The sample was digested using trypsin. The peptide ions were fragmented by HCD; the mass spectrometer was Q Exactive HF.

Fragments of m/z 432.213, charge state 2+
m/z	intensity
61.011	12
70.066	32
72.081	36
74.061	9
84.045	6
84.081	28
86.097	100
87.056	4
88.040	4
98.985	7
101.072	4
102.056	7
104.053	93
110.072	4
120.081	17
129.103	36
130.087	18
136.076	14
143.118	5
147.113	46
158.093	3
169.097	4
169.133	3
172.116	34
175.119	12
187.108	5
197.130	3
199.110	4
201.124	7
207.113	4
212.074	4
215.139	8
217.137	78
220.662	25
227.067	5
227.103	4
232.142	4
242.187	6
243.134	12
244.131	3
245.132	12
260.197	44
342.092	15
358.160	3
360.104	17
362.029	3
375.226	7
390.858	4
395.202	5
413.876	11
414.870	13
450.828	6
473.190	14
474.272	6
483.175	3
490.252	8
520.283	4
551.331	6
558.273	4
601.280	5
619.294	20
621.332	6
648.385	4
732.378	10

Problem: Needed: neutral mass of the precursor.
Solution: 862.411 Da, the result of (m/z minus 1.00728) times 2.

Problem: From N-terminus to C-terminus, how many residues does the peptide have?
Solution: Residue count: 7.

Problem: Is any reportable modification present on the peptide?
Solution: No, none to report.

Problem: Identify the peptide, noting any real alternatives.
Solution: MLEDDIK
Chance of being right: 99%

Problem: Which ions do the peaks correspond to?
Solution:
- y1, 147.113
- y2, 260.197
- y3, 375.226
- y4, 490.252
- y5, 619.294
- y6, 732.378
- b2, 245.132
- y1-H2O, 129.103
- y1-NH3, 130.087
- y2-H2O, 242.187
- y5-H2O, 601.280
- a2, 217.137
- int(LE-CO), 215.139
- int(LE), 243.134
- int(EDD-H2O), 342.092
- int(LED), 358.160
- int(EDD), 360.104
- int(LEDD), 473.190
- immonium E-H2O, 84.045
- immonium K-NH3, 84.081
- immonium L/I, 86.097
- immonium D, 88.040
- immonium E, 102.056
- immonium M, 104.053

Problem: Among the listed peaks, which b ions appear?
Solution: b2.

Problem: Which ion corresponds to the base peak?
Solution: Ion immonium L/I is the peak at m/z 86.097: the immonium ion of leucine or isoleucine.

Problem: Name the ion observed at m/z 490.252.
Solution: m/z 490.252 is assigned as y4, that is, the last 4 residues (DDIK), charge 1+.